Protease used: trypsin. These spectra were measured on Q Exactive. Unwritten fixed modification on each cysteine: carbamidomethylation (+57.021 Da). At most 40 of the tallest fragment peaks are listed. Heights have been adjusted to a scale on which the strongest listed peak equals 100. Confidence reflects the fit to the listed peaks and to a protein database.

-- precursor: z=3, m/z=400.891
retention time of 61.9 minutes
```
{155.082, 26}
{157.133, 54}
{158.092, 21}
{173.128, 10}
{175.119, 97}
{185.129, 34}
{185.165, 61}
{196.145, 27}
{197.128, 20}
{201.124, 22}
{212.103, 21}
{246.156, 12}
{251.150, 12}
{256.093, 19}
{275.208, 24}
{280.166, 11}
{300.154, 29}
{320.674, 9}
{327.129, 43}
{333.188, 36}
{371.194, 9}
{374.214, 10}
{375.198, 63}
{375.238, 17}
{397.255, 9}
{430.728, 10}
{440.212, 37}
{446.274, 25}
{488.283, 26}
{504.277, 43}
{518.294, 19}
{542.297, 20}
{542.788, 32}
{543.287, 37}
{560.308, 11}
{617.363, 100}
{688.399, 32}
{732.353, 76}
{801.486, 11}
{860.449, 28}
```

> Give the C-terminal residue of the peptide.
Arginine [R].

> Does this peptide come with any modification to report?
Nope.

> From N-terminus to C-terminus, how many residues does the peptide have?
Residues: 10.

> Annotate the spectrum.
y1 (175.119), y3 (375.198), y4 (488.283), y6 (732.353), y7 (860.449), y7^2 (430.728), y1-NH3 (158.092), y9-H2O^2 (542.297), y9-NH3^2 (542.788), y9-NH3^2 13C (543.287)

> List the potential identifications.
1) VQLKDEIAER 0.99

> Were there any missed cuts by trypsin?
1 in total, after K4.

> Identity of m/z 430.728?
The ion y7^2 gives the peak at m/z 430.728; it corresponds to the last 7 residues (KDEIAER), charge 2+.

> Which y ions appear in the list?
y1, y3, y4, y6 and y7.